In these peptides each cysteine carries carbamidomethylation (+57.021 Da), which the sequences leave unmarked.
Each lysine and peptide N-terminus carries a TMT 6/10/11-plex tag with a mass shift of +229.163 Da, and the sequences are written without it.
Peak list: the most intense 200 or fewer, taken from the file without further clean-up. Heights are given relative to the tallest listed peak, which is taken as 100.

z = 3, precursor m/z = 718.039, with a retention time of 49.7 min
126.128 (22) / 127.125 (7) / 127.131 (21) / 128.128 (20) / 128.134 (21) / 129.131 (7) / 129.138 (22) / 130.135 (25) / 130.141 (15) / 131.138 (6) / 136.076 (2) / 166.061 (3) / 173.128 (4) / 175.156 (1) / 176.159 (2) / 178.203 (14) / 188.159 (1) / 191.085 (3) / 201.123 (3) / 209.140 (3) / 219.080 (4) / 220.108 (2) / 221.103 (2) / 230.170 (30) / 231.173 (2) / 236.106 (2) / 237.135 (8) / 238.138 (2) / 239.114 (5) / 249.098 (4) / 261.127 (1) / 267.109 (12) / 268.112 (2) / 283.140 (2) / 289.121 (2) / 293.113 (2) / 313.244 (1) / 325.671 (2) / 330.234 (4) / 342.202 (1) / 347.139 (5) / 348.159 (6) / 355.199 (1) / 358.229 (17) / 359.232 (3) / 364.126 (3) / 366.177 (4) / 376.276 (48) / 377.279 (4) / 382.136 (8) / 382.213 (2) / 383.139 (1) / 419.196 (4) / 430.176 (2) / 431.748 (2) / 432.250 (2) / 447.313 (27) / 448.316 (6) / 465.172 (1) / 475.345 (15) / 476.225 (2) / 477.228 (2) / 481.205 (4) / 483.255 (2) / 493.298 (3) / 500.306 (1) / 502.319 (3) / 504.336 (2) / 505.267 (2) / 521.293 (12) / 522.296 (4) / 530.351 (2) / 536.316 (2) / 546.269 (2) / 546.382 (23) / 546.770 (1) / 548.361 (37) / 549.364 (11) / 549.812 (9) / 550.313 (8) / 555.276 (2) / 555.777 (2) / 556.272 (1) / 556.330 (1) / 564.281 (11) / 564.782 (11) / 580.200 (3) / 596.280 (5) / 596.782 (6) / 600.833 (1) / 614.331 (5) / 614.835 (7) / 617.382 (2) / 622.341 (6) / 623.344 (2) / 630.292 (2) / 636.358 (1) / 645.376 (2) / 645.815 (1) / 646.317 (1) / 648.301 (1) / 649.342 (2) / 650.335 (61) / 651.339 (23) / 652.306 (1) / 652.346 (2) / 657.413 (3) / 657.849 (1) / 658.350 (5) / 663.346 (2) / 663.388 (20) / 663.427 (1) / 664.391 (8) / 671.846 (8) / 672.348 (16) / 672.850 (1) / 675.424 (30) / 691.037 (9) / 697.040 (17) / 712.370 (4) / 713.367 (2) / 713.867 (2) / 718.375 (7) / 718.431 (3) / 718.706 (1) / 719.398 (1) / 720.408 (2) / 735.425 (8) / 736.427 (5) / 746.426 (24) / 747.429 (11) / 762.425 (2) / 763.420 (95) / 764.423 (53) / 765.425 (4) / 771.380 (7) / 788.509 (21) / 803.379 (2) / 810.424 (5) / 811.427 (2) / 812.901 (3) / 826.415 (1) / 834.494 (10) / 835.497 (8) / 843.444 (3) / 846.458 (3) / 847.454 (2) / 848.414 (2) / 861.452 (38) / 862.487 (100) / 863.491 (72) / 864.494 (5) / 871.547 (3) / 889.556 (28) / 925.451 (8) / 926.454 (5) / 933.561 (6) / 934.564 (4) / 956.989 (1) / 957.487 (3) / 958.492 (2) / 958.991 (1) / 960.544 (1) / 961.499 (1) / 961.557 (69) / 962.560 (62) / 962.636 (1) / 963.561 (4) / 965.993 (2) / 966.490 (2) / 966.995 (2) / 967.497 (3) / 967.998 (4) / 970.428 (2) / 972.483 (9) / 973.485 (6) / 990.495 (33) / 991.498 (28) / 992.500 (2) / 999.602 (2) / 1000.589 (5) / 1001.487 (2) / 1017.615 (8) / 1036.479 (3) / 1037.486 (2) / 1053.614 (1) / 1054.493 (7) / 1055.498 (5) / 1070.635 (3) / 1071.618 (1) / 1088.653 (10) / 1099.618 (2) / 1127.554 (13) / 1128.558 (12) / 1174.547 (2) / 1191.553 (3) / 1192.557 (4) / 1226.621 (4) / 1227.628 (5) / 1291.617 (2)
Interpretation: QYELVVHEDM[Oxidation]DTAK (0.99)
Monoisotopic mass: 2151.0924 Da; Intensity explained: 77%; Bonds covered: 13 of 13; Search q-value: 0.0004; From protein: NADPH--cytochrome P450 reductase (Por, P37040); Position in protein: 244-257; Protein's organism: Mus musculus; Observed mass: 2151.095 Da; Residues the ladder does not order: none
Ions assigned: 126.13 reporter | 127.13 reporter | 127.13 reporter | 128.13 reporter | 128.13 reporter | 129.13 reporter | 129.14 reporter | 130.14 reporter | 130.14 reporter | 131.14 reporter | 136.08 immonium Y | 209.14 VH-CO internal | 230.17 whole tag | 231.17 whole tag+i | 237.14 VH internal | 238.14 VH internal+i | 239.11 HE-CO internal | 249.10 HE-H2O internal | 267.11 HE internal | 268.11 HE internal+i | 293.11 YE internal | 330.23 a1 | 342.20 ELV internal | 358.23 b1 | 359.23 b1+i | 364.13 HED-H2O internal | 366.18 VHE internal | 376.28 y1 | 377.28 y1+i | 382.14 HED internal | 383.14 HED internal+i | 447.31 y2 | 448.32 y2+i | 481.21 VHED internal | 493.30 a2 | 505.27 YELV internal | 521.29 b2 | 522.30 b2+i | 530.35 y3-H2O | 548.36 y3 | 549.36 y3+i | 549.81 b7²⁺ | 550.31 b7²⁺+i | 564.28 y8-CH4SO²⁺ | 564.78 y8-CH4SO²⁺+i | 596.28 y8²⁺ | 596.78 y8²⁺+i | 614.33 b8²⁺ | 622.34 a3 | 623.34 a3+i | 645.38 y4-H2O | 645.82 y9²⁺ | 646.32 y9²⁺+i | 650.34 b3 | 651.34 b3+i | 652.35 b3+2i | 663.39 y4 | 664.39 y4+i | 671.85 b9²⁺ | 712.37 prec-NH3³⁺ | 735.43 a4 | 736.43 a4+i | 746.43 y5-CH4SO | 747.43 y5-CH4SO+i | 763.42 b4 | 764.42 b4+i | 765.43 b4+2i | 810.42 y5 | 811.43 y5+i | 834.49 a5 | 835.50 a5+i | 861.45 y6-CH4SO | 862.49 b5 | 863.49 b5+i | 864.49 b5+2i | 925.45 y6 | 926.45 y6+i | 933.56 a6 | 934.56 a6+i | 961.56 b6 | 962.56 b6+i | 963.56 b6+2i | 990.50 y7-CH4SO | 991.50 y7-CH4SO+i | 992.50 y7-CH4SO+2i | 1036.48 y7-H2O | 1037.49 y7-H2O+i | 1054.49 y7 | 1055.50 y7+i | 1127.55 y8-CH4SO | 1128.56 y8-CH4SO+i | 1191.55 y8 | 1192.56 y8+i | 1226.62 y9-CH4SO | 1227.63 y9-CH4SO+i

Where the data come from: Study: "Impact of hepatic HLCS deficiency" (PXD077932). The sample was taken from Mus musculus. Sample conditions: run type: fraction series; material: liver; genotype: Hlcs floxed; time: 24 h fasted; tmt mix: eGFP-injected control and iCre-injected Hlcs liver knockout; fraction: 19. Protease used: trypsin. Which instrument and fragmentation? Orbitrap Fusion Lumos and HCD.